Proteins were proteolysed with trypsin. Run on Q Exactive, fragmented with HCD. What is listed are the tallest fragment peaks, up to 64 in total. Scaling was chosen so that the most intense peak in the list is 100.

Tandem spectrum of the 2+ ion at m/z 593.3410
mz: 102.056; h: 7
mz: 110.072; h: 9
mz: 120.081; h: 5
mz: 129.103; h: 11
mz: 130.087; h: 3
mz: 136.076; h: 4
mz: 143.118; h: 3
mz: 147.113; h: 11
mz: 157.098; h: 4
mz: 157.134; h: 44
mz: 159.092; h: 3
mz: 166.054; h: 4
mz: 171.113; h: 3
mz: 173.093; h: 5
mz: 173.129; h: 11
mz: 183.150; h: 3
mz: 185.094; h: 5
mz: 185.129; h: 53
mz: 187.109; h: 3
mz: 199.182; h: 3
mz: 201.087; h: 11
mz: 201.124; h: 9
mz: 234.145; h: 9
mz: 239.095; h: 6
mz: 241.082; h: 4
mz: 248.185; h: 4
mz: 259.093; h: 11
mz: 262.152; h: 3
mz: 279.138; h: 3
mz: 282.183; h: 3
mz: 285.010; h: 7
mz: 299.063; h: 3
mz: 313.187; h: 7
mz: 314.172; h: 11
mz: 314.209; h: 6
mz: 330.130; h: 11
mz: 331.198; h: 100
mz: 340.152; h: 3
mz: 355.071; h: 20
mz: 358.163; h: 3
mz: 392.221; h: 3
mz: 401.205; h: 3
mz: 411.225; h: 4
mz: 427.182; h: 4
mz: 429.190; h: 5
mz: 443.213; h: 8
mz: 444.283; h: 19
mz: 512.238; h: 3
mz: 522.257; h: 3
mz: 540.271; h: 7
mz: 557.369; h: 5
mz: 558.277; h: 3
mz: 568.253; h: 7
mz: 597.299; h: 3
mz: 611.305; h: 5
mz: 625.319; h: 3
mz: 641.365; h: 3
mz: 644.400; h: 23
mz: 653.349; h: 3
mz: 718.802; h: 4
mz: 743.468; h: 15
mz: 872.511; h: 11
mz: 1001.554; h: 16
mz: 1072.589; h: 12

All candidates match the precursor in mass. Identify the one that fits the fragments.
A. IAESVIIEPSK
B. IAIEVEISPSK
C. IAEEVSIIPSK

C, IAEEVSIIPSK. The number of matched b and y ions is 9 for A, 6 for B and 13 for C.

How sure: secure, 99%
Fragment ions: 331.198 y3, 185.129 b2, 157.134 a2, 644.400 y6, 444.283 y4, 1001.554 y9, 743.468 y7, 1072.589 y10, 201.087 int. AE, 129.103 y1-H2O, 259.093 int. EE, 872.511 y8, 314.172 b3, 330.130 int. AEE, 173.129 int. SI-CO, 147.113 y1, 234.145 y2, 201.124 int. SI, 443.213 b4, 102.056 imm. E, 313.187 y3-H2O, 314.209 int. SII, 173.093 int. AE-CO, 557.369 y5, 185.094 int. PS, 611.305 b6-H2O, 241.082 int. EE-H2O, 157.098 int. PS-CO, 340.152 int. EEV-H2O, 130.087 y1-NH3, 358.163 int. EEV, 187.109 int. VS